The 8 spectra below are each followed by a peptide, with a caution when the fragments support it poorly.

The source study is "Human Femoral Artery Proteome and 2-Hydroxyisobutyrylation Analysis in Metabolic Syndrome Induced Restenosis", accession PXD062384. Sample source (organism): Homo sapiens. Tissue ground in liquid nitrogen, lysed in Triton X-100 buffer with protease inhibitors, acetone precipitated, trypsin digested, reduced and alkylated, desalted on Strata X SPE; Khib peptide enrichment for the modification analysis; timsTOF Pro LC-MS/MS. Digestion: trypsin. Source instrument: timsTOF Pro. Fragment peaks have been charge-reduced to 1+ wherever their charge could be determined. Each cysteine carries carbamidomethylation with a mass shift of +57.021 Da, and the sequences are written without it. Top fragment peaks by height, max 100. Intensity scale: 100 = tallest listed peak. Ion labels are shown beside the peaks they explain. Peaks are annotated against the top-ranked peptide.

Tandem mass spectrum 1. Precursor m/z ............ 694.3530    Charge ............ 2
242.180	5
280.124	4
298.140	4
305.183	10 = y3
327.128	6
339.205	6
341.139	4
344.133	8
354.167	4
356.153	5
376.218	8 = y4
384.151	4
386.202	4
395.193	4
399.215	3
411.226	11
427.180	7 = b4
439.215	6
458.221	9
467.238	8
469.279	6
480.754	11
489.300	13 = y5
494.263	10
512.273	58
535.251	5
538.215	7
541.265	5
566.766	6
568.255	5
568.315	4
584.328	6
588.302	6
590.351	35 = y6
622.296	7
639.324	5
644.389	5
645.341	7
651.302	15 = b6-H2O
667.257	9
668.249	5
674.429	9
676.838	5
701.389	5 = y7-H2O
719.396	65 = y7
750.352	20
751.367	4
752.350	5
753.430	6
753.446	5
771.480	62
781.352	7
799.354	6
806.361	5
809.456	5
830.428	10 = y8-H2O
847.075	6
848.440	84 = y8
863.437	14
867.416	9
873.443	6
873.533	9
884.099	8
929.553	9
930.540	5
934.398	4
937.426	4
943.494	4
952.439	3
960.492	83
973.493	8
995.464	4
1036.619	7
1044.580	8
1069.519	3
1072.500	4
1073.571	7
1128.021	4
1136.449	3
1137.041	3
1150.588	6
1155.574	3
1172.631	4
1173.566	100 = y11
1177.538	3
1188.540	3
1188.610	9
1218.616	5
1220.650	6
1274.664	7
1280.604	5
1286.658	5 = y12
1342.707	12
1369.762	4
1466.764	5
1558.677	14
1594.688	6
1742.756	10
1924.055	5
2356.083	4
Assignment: TID[Dehydrated]DLEETLASAK
Confidence: possible
Next best: TIDD[Dehydrated]LEETLASAK - unlikely
Same sequence; the site is what is uncertain.

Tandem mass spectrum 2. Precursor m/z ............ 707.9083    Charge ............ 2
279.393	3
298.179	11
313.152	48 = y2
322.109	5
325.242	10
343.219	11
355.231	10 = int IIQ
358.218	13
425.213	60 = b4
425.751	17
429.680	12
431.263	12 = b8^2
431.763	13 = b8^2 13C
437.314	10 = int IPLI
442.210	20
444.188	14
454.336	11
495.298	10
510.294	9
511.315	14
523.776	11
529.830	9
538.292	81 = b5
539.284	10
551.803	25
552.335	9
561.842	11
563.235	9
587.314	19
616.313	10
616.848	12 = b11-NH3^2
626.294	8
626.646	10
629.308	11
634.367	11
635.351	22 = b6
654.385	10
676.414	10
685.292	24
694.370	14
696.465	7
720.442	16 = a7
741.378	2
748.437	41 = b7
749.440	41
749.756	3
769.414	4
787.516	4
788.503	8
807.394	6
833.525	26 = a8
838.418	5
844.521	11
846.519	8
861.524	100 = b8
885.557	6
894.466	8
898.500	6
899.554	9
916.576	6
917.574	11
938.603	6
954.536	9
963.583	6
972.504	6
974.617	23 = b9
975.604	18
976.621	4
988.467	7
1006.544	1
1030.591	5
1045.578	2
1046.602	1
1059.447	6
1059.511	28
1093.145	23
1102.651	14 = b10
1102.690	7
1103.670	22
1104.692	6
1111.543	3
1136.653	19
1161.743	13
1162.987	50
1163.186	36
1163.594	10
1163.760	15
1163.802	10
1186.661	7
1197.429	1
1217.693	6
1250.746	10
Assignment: ISSHIPLIIQFF
Confidence: confident
Next best: n/a
Mods: none
Explained intensity: 37%
Organism: Homo sapiens
Peptide ends: one end was not made by the enzyme

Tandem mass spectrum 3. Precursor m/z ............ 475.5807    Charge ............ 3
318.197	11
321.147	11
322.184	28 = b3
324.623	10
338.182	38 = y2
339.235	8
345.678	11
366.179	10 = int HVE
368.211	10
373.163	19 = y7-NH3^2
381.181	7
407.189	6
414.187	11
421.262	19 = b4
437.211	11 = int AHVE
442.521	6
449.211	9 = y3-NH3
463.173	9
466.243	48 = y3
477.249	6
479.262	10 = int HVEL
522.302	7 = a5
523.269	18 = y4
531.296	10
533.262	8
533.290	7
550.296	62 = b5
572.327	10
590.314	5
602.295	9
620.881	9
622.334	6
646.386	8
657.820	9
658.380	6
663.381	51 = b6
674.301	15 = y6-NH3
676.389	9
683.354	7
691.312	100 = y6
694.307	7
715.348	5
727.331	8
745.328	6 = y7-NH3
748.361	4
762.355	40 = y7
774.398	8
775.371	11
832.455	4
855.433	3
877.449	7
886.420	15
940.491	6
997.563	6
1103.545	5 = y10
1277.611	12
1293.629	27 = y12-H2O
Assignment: IAHVELAD[Dehydrated]AGQYR
Confidence: probable
Next best: n/a
Mods: dehydration on D8
Explained intensity: 63%
Organism: Homo sapiens

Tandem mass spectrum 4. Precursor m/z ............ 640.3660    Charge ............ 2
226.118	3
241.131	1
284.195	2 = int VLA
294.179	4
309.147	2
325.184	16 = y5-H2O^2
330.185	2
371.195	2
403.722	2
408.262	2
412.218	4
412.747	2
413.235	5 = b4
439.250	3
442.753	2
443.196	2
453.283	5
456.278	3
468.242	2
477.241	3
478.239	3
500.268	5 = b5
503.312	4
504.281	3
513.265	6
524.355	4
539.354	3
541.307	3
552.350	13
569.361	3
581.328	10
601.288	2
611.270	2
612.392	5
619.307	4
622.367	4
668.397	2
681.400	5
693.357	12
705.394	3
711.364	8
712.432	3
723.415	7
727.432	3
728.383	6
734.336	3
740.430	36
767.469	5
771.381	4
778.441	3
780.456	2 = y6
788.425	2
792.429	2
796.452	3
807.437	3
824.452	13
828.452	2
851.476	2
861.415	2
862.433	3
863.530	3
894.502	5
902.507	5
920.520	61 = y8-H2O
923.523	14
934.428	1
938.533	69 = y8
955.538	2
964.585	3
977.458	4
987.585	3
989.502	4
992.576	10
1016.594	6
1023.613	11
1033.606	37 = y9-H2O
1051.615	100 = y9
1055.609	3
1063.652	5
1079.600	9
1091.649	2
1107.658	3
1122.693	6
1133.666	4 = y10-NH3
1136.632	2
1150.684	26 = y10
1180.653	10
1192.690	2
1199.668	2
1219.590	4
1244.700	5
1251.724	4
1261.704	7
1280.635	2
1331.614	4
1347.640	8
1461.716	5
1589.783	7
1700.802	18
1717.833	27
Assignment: EVLASLEQKLK plus a sodium ion in place of a proton (+21.982 Da), site not determined
Confidence: likely
Next best: n/a

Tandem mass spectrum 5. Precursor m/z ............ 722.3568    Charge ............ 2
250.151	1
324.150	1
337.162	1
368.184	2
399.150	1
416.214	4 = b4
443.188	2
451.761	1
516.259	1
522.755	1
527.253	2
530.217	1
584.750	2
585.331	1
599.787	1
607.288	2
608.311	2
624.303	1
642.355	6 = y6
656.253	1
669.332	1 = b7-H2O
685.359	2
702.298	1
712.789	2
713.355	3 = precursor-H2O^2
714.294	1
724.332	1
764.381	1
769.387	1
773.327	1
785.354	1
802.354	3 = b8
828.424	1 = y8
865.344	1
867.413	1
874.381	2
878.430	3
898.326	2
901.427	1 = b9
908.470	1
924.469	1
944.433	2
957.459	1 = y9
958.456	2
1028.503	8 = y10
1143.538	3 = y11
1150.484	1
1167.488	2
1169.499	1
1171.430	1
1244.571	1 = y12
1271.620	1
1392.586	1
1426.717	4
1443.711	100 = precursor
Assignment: KATDAEADVASLN[Ammonia-loss]R
Confidence: likely
Next best: n/a

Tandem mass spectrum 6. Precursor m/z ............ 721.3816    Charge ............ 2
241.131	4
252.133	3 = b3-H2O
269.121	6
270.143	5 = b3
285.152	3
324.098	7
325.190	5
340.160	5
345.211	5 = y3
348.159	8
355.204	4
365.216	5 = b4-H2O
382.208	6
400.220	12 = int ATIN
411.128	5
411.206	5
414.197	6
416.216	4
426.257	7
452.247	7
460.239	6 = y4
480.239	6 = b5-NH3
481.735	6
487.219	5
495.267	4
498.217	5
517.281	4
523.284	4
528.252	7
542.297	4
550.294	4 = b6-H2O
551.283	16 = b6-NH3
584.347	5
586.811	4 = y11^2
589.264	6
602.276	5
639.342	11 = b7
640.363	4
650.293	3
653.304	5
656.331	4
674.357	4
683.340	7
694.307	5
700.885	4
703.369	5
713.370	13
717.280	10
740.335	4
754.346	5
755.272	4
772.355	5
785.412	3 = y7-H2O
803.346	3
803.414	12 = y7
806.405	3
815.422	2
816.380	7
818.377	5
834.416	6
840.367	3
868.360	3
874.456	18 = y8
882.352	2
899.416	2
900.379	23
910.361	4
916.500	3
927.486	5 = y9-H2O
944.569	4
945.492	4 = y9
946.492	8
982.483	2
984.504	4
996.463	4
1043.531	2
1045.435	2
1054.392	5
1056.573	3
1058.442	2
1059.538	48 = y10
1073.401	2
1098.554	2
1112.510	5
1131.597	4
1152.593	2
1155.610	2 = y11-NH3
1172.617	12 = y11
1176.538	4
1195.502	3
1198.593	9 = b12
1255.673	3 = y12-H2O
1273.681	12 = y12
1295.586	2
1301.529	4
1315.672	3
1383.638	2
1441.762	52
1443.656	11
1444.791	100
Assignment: PATINAATELDTPK
Confidence: confident
Next best: n/a
Mods: none
Explained intensity: 28%
Organism: Homo sapiens
Peptide ends: one end was not made by the enzyme

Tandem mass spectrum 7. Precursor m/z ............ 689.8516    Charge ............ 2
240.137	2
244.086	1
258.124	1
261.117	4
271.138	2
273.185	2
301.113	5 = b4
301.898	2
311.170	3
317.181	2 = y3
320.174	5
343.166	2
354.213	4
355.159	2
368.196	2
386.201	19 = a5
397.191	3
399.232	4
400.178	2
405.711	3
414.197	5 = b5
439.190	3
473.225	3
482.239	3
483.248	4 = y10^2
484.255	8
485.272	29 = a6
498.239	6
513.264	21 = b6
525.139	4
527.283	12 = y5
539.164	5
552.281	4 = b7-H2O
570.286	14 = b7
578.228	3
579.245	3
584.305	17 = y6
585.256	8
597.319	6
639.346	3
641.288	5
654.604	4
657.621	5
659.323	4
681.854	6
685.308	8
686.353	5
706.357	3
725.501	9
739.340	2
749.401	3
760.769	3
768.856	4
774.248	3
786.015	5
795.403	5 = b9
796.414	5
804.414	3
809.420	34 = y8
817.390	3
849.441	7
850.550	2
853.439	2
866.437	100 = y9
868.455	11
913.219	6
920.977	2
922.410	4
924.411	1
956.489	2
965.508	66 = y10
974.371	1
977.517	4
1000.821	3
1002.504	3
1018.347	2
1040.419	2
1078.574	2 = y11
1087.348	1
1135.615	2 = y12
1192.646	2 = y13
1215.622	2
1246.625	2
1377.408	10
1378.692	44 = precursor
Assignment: GEGGIVGPQGPP[Oxidation]GP[Oxidation]K
Confidence: possible
Next best: GEGGIVGPQGP[Oxidation]P[Oxidation]GPK - unlikely
Same sequence; the site is what is uncertain.

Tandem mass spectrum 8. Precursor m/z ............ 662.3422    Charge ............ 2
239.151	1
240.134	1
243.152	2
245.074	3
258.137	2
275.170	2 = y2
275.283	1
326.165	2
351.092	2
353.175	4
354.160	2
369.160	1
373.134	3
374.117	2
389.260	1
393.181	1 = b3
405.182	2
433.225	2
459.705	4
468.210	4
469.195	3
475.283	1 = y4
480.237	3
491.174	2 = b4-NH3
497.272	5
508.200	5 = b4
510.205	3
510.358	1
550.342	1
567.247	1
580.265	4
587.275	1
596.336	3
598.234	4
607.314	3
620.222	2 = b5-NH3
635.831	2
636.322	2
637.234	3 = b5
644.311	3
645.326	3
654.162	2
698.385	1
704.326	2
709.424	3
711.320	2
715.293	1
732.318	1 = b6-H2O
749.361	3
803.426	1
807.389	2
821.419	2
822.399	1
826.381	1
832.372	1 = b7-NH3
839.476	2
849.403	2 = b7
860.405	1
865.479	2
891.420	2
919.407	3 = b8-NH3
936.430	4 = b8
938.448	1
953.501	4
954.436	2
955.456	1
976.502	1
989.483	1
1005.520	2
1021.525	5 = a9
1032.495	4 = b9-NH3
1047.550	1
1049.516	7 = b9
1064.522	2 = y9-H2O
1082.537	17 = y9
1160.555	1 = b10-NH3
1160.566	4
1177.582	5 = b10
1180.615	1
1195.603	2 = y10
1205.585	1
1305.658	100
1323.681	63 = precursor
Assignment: QLEDELVSLQK with a sodium ion in place of a proton (+21.982 Da); the site is not settled
Confidence: probable
Next best: n/a
Organism: Homo sapiens